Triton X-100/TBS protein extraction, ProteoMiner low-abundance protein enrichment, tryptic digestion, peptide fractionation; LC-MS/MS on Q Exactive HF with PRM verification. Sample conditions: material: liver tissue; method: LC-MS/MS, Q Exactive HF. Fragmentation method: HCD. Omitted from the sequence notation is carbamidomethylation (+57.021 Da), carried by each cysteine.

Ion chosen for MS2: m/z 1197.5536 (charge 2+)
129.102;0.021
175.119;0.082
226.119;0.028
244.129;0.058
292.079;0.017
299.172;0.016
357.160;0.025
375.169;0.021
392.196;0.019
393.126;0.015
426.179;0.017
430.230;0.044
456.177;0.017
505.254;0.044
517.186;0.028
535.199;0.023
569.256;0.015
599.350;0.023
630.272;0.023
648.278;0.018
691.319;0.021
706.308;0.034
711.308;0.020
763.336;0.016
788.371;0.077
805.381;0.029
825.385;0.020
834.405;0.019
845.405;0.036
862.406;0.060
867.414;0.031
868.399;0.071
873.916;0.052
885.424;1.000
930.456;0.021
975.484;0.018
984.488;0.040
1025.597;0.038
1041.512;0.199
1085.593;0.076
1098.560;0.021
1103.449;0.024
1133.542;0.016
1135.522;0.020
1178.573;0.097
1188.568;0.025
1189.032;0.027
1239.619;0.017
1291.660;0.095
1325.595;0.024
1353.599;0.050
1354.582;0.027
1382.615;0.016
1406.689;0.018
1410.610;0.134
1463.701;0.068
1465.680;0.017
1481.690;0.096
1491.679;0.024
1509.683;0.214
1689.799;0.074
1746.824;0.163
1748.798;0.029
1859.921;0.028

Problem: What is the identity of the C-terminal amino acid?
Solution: Arginine, R.

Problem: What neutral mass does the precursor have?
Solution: Take the m/z, subtract 1.00728, multiply what remains by 2, and you get 2393.093 Da.

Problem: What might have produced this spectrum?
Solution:
  AATMCIGPEGDLHGVPPGECAVR: confident, 99%

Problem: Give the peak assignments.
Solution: 175.119 y1 | 226.119 b3-H2O | 244.129 b3 | 292.079 internal MC | 357.160 b4-H2O | 375.169 b4 | 393.126 internal TMC | 505.254 y4 | 517.186 b5-H2O | 535.199 b5 | 630.272 b6-H2O | 648.278 b6 | 691.319 y6 | 788.371 y7 | 845.405 y16 2+ | 867.414 y8-H2O | 868.399 y8-NH3 | 873.916 y17 2+ | 885.424 y8 | 930.456 y18 2+ | 984.488 y9 | 1041.512 y10 | 1103.449 b11 | 1178.573 y11 | 1189.032 precursor-NH3 2+ | 1291.660 y12 | 1325.595 a13 | 1353.599 b13 | 1382.615 a14 | 1406.689 y13 | 1410.610 b14 | 1463.701 y14 | 1481.690 a15 | 1491.679 b15-H2O | 1509.683 b15 | 1689.799 y16 | 1746.824 y17 | 1859.921 y18